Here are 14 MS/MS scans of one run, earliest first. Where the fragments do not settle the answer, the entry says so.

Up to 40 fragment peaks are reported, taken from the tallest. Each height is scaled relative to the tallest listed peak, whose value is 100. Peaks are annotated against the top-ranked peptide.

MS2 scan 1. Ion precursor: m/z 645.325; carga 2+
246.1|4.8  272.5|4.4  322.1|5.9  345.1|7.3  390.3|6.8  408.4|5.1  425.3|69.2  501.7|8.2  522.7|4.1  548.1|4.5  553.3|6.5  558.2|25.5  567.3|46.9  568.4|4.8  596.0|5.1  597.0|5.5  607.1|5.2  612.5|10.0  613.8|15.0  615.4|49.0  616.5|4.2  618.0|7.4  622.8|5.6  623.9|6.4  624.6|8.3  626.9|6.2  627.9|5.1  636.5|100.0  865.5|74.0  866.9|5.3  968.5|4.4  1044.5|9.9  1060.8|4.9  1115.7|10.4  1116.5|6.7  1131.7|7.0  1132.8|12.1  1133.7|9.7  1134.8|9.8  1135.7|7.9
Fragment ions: none
Best match: no reliable match

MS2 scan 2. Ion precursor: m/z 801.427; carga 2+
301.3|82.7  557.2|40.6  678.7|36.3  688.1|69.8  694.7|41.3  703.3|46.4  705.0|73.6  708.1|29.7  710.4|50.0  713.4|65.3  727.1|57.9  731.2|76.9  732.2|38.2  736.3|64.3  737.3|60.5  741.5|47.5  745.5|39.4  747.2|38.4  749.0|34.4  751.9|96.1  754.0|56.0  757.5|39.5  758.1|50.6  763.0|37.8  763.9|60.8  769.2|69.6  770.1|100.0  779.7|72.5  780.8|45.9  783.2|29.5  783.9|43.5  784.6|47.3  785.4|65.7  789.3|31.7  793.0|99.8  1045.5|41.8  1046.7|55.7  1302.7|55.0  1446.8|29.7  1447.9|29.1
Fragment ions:
m/z 703.3: y7
m/z 1045.5: y11
m/z 301.3: b1 +(+229.16)-A
m/z 557.2: b4 +AGQ
m/z 731.2: b6 +SS
m/z 783.2: y8-NH3
m/z 713.4: b6-H2O
m/z 732.2: b6 13C
Best match: (+229.16)-AAGQSSAPPATATSR
Probability: 70%
Lower-ranked matches: anything else (prob. 30%)

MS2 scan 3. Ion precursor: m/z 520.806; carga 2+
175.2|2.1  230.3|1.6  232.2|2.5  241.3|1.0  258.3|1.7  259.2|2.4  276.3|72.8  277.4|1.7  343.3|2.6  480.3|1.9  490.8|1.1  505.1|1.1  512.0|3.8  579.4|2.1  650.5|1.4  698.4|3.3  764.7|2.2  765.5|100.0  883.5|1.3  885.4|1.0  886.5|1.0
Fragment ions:
m/z 175.2: y1 +R
m/z 276.3: y2 +T
m/z 698.4: y6
m/z 343.3: b1 +(+229.16)-L
m/z 579.4: b3 +HV
m/z 650.5: b4 +A
m/z 765.5: b5 +D
m/z 259.2: y2-NH3
m/z 512.0: p-H2O^2+
Best match: (+229.16)-LHVADTR
Probability: 95%
Modified residues: a TMT 6/10/11-plex tag on the N-terminus | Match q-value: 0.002 | Order not shown by the fragments: H2-V3

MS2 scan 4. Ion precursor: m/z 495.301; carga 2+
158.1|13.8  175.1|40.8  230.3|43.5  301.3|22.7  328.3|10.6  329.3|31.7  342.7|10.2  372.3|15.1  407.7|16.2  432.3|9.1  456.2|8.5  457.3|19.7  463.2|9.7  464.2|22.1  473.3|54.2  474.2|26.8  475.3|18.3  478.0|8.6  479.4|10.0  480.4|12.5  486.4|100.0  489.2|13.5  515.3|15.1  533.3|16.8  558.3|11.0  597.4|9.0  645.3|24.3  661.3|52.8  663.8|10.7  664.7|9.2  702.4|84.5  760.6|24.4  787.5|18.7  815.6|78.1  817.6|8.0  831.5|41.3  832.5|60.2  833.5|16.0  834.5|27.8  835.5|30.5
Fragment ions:
m/z 175.1: y1 +R
m/z 432.3: y4 +SGI
m/z 533.3: y5 +T
m/z 661.3: y6 +Q
m/z 329.3: b1 +(+229.16)-V
m/z 457.3: b2 +Q
m/z 558.3: b3 +T
m/z 645.3: b4 +S
m/z 702.4: b5 +G
m/z 815.6: b6 +I
m/z 158.1: y1-NH3
m/z 515.3: y5-H2O
m/z 301.3: a1
m/z 787.5: a6
m/z 486.4: p-H2O^2+
Best match: (+229.16)-VQTSGIR
Probability: 95%
Modified residues: a TMT 6/10/11-plex tag on the N-terminus | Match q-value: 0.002 | Order not shown by the fragments: none

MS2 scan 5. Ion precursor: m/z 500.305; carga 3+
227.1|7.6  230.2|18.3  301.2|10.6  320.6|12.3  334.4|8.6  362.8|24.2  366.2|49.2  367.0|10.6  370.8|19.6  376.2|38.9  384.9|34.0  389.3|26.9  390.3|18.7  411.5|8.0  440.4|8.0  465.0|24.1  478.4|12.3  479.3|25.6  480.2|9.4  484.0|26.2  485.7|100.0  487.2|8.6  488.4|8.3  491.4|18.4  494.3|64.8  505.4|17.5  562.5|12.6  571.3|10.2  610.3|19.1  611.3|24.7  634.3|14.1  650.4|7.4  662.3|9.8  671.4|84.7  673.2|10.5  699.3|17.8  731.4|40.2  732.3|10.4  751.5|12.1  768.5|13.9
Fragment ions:
m/z 376.2: y1 +K(+229.16)
m/z 505.4: y2 +E
m/z 634.3: y3 +E
m/z 731.4: y4 +P
m/z 366.2: y4^2+
m/z 334.4: b4^2+
m/z 768.5: b5 +T
m/z 384.9: b5^2+
m/z 562.5: b8^2+ +PEE
m/z 487.2: y2-H2O
m/z 650.4: b4-NH3
m/z 494.3: p-H2O^3+
m/z 732.3: y4 13C
Best match: (+229.16)-RAPLTPEEK(+229.16)
Probability: 90%
Modified residues: a TMT 6/10/11-plex tag on the N-terminus and a TMT 6/10/11-plex tag on K9 | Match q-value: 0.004 | Order not shown by the fragments: R1-L4

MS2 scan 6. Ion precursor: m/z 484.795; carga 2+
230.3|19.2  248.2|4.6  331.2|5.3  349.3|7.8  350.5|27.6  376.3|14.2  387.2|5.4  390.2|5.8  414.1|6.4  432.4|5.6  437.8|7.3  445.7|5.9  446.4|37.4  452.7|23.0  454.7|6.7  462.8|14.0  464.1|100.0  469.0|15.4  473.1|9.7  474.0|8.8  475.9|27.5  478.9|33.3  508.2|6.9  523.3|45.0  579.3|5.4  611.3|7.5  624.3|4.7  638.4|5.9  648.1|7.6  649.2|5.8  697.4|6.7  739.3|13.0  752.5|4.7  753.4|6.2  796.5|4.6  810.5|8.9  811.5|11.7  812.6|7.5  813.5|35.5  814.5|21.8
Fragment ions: none
Best match: unknown

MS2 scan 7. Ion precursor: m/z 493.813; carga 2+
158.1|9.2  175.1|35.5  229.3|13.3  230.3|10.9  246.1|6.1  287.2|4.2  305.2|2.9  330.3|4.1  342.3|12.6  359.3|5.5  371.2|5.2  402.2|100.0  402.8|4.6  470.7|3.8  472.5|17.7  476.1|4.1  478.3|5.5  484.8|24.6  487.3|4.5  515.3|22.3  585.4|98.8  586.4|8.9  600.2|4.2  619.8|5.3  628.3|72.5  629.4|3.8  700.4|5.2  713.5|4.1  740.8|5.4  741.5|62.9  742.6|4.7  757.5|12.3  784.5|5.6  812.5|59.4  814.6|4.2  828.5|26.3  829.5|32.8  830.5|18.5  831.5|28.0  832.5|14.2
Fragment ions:
m/z 175.1: y1 +R
m/z 246.1: y2 +A
m/z 359.3: y3 +L
m/z 472.5: y4 +I
m/z 585.4: y5 +I
m/z 700.4: y6 +D
m/z 287.2: b1 +(+229.16)-G
m/z 402.2: b2 +D
m/z 515.3: b3 +I
m/z 628.3: b4 +I
m/z 741.5: b5 +L
m/z 812.5: b6 +A
m/z 158.1: y1-NH3
m/z 487.3: a3
m/z 713.5: a5
m/z 784.5: a6
m/z 484.8: p-H2O^2+
m/z 586.4: y5 13C
m/z 629.4: b4 13C
m/z 742.6: b5 13C
Best match: (+229.16)-GDIILAR
Probability: 98%
Modified residues: a TMT 6/10/11-plex tag on the N-terminus | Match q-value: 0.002 | Order not shown by the fragments: none

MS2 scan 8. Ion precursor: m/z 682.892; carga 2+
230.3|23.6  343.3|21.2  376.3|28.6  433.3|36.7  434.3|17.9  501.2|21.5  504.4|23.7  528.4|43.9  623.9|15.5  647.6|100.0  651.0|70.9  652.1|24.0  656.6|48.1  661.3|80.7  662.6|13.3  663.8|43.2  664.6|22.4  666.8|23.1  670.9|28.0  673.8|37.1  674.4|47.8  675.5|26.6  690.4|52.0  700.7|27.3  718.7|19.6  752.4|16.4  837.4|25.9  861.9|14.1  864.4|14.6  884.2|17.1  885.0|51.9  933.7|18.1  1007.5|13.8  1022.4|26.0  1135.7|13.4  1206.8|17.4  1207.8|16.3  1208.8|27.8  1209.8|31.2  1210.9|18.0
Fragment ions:
m/z 376.3: y1 +K(+229.16)
m/z 690.4: y4 +PGC(+57.02)
m/z 837.4: y5 +F
m/z 1022.4: y7 +GQ
m/z 343.3: b1 +(+229.16)-L
m/z 528.4: b3 +GQ
m/z 675.5: b4 +F
m/z 673.8: p-H2O^2+
Best match: (+229.16)-LGQFPGC(+57.02)K(+229.16)
Probability: 60%
Lower-ranked matches: anything else (prob. 40%)

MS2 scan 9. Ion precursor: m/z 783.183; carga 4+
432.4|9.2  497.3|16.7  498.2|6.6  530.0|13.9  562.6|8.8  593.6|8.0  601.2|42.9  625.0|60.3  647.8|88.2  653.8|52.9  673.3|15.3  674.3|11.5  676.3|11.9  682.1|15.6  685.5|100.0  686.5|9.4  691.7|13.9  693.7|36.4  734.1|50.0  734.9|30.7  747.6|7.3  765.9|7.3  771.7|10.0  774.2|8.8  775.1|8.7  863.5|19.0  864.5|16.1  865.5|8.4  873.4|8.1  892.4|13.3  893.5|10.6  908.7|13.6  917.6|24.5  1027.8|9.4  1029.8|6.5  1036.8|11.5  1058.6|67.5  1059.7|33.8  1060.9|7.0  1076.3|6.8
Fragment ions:
m/z 1058.6: y10
m/z 530.0: y10^2+
m/z 1029.8: y19^2+
m/z 593.6: b7^2+
m/z 693.7: b9^2+ +AE
m/z 601.2: b12^3+ +YHD
m/z 625.0: b13^3+ +A
m/z 653.8: b14^3+ +S
m/z 1036.8: b15^2+ +L
m/z 691.7: b15^3+
m/z 747.6: b17^3+ +PA
m/z 1027.8: b15-H2O^2+
m/z 1076.3: b16-H2O^2+
m/z 873.4: y16^2+ or y8-NH3
m/z 1059.7: y10 13C
Best match: (+229.16)-K(+229.16)GPFALIAEYHDASLPANTATQISR
Probability: 40%
Lower-ranked matches: anything else (prob. 60%)

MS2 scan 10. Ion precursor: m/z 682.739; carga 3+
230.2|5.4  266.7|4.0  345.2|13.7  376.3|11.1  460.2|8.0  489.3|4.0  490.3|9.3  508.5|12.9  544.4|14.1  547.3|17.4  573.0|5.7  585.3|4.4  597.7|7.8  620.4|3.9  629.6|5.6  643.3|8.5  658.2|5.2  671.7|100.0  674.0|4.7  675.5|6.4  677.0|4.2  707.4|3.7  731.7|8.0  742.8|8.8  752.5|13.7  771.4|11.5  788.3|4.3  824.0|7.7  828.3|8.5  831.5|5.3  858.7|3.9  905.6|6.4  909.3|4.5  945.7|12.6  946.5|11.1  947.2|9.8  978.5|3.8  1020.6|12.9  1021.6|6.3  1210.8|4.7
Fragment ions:
m/z 585.3: y5
m/z 752.5: y11^2+
m/z 858.7: y13^2+ +VL
m/z 508.5: b5^2+
m/z 629.6: b7^2+ +EL
m/z 658.2: b8^2+ +G
m/z 731.7: b9^2+ +F
m/z 788.3: b10^2+ +L
m/z 771.4: y7-H2O
m/z 620.4: b7-H2O^2+
m/z 677.0: p-H2O^3+
Best match: (+229.16)-TVLK(+229.16)DELGFLAPER
Probability: 85%
Lower-ranked matches: anything else (prob. 15%)
Modified residues: a TMT 6/10/11-plex tag on the N-terminus and a TMT 6/10/11-plex tag on K4 | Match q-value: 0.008 | Order not shown by the fragments: V2-L3, K4-D5, E6-L7, A11-R14

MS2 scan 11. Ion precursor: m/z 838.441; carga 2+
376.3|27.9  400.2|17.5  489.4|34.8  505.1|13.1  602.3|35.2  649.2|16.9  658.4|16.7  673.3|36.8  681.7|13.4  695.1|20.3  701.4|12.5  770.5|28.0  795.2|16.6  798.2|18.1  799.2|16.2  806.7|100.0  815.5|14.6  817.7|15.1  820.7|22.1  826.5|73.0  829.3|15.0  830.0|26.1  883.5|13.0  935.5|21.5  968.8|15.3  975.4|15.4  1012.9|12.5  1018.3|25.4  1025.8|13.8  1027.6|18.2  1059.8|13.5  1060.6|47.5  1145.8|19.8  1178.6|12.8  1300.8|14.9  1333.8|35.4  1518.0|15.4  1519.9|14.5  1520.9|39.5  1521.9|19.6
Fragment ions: none
Best match: no reliable match

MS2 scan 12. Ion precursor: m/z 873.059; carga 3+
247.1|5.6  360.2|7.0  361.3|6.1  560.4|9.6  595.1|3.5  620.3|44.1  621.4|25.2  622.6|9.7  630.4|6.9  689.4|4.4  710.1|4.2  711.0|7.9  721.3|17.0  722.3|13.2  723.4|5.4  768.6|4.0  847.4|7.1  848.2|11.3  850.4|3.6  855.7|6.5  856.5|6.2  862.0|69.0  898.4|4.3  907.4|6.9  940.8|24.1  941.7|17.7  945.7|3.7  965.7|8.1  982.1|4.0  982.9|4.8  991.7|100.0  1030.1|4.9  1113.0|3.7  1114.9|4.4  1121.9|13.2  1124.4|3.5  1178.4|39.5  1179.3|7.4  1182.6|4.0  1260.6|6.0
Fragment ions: none
Best match: unassigned

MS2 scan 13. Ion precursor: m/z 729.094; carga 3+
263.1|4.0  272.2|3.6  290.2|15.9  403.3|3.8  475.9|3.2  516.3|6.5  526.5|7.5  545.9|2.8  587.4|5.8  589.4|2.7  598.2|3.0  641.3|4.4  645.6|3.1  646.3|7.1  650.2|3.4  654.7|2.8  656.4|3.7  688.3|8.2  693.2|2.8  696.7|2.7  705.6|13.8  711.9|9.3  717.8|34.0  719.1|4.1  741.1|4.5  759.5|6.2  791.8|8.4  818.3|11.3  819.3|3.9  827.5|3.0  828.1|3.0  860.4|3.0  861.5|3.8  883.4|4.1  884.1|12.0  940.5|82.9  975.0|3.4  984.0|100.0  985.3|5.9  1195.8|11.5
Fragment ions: none
Best match: no confident match

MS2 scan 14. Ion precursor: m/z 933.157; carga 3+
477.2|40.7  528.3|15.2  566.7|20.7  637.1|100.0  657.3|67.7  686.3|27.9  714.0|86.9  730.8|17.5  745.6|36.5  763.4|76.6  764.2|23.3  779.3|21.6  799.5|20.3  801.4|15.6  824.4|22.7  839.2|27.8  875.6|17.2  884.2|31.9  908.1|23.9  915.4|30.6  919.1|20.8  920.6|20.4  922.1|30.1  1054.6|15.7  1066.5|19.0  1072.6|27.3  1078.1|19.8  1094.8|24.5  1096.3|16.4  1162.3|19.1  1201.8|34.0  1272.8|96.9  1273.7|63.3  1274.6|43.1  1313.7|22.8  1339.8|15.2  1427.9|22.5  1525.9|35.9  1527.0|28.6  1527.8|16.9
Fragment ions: none
Best match: no confident match

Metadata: Source species: Paratrimastix pyriformis. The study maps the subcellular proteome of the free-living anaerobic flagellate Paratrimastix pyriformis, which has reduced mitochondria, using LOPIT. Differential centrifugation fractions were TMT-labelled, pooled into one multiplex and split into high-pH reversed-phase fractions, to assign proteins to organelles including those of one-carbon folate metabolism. The sample: material: cells; tmt channels: differential centrifugation subcellular fractions (LOPIT). Cleaved with trypsin. Tandem mass spectra were obtained on Orbitrap Fusion by means of CID fragmentation. Fragment masses are of low resolution, good to about 0.5 m/z.